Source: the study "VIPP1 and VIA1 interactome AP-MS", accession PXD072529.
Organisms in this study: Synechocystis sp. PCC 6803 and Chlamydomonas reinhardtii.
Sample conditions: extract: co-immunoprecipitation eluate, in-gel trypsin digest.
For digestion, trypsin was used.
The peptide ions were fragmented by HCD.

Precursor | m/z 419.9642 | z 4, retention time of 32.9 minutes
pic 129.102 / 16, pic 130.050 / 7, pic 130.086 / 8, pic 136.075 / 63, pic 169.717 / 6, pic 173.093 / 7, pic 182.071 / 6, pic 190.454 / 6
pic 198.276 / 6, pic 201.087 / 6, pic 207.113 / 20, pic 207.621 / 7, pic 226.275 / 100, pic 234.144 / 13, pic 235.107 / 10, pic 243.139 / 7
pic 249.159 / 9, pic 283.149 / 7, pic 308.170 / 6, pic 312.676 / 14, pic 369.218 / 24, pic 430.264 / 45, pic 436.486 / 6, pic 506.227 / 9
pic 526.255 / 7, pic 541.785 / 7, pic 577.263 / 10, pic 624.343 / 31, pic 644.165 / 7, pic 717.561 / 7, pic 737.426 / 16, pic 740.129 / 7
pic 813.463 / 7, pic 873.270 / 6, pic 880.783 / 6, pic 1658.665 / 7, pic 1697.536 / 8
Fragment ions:
136.075 imm. Y
430.264 y4
624.343 y6
369.218 y7++
207.113 int AY-CO
737.426 y7
129.102 y1-H2O
312.676 y6++
234.144 y2
235.107 int AY
577.263 b5
506.227 b4
130.086 y1-NH3
541.785 y10-H2O++
173.093 int TA
308.170 int LGH
201.087 int AE
Candidate: M(ox)KETAEAYLGHPVSK [90%]
Precursor error: +2.2 ppm | Explained intensity: 57% | Backbone bonds with an ion: 6 of 14 | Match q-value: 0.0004 | Order not fixed by the main ion series: M1-T4, E6-Y8, G10-H11, P12-V13, S14-K15